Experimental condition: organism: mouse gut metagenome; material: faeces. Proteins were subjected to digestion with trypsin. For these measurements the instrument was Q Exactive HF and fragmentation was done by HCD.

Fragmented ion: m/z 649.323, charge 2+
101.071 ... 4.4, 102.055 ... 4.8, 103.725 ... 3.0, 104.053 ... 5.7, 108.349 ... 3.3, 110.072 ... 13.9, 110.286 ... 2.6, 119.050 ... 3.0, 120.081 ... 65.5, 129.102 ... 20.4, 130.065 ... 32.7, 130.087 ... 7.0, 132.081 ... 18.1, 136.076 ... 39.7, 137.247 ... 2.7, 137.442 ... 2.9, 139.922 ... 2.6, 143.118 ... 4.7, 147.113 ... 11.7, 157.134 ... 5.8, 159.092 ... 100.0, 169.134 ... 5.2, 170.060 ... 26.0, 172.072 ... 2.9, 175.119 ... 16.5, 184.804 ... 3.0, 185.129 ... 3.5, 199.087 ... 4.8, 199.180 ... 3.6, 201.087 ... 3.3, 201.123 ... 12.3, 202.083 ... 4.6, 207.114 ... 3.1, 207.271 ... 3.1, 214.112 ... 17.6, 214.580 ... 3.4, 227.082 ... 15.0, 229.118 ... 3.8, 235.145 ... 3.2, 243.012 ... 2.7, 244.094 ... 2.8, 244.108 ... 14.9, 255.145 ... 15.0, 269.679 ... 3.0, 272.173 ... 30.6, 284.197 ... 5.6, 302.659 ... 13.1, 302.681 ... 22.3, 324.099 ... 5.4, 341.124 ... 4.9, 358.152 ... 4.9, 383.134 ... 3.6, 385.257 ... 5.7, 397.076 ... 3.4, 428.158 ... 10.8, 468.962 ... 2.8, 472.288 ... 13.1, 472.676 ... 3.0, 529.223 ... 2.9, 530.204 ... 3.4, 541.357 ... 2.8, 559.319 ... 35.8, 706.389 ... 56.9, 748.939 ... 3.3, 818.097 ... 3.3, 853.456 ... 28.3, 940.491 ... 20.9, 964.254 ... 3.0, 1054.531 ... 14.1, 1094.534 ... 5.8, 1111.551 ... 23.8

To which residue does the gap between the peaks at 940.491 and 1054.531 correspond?
The separation is 114.040, consistent with asparagine (N) at residue mass 114.043.

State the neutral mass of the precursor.
Computed: 1296.631 Da. Method: (m/z − 1.00728) × 2.

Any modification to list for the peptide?
None to report.

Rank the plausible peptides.
WGNSFFSSLPR
Conf.: very strong
Lower-ranked matches: none in contention

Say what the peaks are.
{"120.081": "Imm-F", "159.092": "Imm-W", "172.072": "int. GN", "175.119": "y1", "201.123": "int. SL", "202.083": "int. NS", "244.108": "b2", "255.145": "y2-17", "272.173": "y2", "341.124": "b3-17", "358.152": "b3", "385.257": "y3", "428.158": "b4-17", "472.288": "y4", "559.319": "y5", "706.389": "y6", "853.456": "y7", "940.491": "y8", "1054.531": "y9", "1094.534": "y10-17", "1111.551": "y10"}

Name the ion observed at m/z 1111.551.
It is y10 at m/z 1111.551: the last 10 residues (GNSFFSSLPR), charge 1+.